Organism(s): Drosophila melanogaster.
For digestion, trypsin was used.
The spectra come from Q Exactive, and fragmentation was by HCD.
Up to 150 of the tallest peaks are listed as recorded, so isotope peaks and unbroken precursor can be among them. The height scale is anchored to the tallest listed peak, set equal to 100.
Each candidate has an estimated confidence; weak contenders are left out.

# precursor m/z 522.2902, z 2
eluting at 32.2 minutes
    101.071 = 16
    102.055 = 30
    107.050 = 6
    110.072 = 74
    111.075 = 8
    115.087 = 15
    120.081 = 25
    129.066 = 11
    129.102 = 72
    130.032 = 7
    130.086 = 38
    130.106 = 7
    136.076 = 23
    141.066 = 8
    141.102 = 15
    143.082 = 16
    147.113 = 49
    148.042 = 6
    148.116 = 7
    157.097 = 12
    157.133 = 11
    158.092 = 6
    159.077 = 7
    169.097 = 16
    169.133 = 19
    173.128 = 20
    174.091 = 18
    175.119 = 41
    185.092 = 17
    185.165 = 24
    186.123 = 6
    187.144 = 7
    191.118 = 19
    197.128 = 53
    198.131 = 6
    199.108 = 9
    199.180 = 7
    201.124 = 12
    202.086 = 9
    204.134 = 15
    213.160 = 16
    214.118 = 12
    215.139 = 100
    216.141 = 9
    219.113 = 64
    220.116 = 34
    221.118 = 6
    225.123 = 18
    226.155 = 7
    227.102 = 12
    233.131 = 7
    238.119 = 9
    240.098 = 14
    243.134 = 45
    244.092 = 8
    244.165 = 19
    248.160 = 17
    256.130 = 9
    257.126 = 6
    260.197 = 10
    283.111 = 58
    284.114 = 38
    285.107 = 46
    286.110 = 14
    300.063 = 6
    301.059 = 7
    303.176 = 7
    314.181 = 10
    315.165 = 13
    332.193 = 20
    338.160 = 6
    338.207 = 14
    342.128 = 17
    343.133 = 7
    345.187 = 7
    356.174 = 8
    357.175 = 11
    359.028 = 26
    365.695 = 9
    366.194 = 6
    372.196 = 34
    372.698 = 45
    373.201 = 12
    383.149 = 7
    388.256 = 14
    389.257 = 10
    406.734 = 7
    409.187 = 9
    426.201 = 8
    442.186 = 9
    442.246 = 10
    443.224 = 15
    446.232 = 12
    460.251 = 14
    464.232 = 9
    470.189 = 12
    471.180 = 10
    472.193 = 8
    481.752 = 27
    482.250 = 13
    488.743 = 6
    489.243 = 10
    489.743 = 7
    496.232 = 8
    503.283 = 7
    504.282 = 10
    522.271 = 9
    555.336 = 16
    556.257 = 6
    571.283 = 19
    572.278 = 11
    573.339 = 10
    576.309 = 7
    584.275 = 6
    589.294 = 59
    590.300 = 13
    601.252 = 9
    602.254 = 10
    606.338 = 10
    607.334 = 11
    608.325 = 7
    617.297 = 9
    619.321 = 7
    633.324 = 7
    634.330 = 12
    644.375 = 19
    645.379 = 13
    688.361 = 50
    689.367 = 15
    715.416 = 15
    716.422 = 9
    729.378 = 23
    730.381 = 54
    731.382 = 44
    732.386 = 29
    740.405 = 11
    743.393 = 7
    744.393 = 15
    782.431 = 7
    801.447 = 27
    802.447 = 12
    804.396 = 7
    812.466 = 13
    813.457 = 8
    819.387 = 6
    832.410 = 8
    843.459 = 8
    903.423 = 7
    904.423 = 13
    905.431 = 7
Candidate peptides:
1) ELLVEQQGK [0.99]
Mods: none
Elemental formula: C45H78N12O16
Calculated mass: 1042.5659 Da
Mass error: -0.0 ppm
Bonds covered: 7 of 8
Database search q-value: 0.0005
Source protein: GH11143p (Dci, Q8MR61)
Position in protein: 11-19
Neutral mass: 1042.566 Da
Order not shown by the fragments: E1-L2
Identified fragments: 215.139 a2, 129.102 y1-H2O, 589.294 y5, 688.361 y6, 147.113 y1, 243.134 b2, 130.086 y1-NH3, 102.055 a1, 801.447 y7, 332.193 y3, 571.283 y5-H2O, 225.123 b2-H2O, 101.071 imm Q, 443.224 y4-NH3, 204.134 y2, 689.367 y6 M+1, 338.207 b3-H2O, 460.251 y4, 590.300 y5 M+1, 315.165 y3-NH3, 802.447 y7 M+1, 357.175 internal VEQ, 314.181 y3-H2O, 216.141 a2 M+1, 130.106 y1-H2O M+1, 148.116 y1 M+1, 186.123 y2-H2O